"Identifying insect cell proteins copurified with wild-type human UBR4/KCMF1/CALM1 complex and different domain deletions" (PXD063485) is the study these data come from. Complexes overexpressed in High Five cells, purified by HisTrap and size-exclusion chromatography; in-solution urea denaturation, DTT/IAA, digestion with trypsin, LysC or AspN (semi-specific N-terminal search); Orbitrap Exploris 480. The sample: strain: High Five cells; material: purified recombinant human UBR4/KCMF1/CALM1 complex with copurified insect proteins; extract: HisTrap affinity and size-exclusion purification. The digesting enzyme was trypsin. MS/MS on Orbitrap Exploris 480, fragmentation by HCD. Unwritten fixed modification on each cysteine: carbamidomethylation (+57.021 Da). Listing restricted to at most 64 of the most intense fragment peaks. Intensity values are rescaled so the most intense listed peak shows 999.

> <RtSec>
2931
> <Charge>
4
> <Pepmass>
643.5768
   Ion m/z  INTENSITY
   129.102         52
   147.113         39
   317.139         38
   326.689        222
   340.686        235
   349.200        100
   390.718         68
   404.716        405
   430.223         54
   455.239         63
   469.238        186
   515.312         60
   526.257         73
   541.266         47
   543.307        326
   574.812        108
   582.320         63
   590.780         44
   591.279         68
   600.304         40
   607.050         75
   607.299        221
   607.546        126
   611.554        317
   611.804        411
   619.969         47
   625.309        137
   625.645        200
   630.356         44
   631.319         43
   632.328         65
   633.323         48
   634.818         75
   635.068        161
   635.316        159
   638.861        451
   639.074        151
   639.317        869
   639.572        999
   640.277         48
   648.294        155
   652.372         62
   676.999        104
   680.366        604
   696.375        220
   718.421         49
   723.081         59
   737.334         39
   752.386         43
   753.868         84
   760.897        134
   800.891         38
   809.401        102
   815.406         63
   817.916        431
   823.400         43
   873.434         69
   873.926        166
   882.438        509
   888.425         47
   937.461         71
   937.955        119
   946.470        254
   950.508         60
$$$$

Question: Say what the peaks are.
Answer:
y1-H2O: 129.102
y1: 147.113
b2: 317.139
b5²⁺: 340.686
b6²⁺: 404.716
b3: 430.223
b7²⁺: 469.238
a4: 515.312
b8²⁺: 526.257
b13³⁺: 541.266
b4: 543.307
y11²⁺: 582.320
b9²⁺: 590.780
y17³⁺: 631.319
y12²⁺: 638.861
parent-H2O⁴⁺: 639.074
parent-NH3⁴⁺: 639.317
parent-NH3⁴⁺ M+1: 639.572
b10²⁺: 648.294
a5: 652.372
y18³⁺: 676.999
b5: 680.366
y13²⁺: 696.375
y7: 718.421
y20³⁺: 752.386
y14²⁺: 760.897
y15-NH3²⁺: 809.401
y15²⁺: 817.916
y16-H2O²⁺: 873.434
y16-NH3²⁺: 873.926
y16²⁺: 882.438
b7: 937.461
y17-NH3²⁺: 937.955
y17²⁺: 946.470
y9: 950.508

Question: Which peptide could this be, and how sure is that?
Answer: CRLLHQENEDLGRMTSSGRIAK
Assignment confidence: 99%

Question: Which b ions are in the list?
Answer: b2, b3, b4, b5, b6, b7, b8, b9, b10 and b13.

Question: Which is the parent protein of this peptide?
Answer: Pre-mRNA-splicing regulator female-lethal(2)D (LOC113505526, A0A7E5WU53), residues 174 to 195.

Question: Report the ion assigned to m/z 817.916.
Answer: mz=817.916; ion=y15²⁺; description=the last 15 residues (NEDLGRMTSSGRIAK), charge 2+

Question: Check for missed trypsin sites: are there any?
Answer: The number of missed sites is 3: after R2, R13 and R19.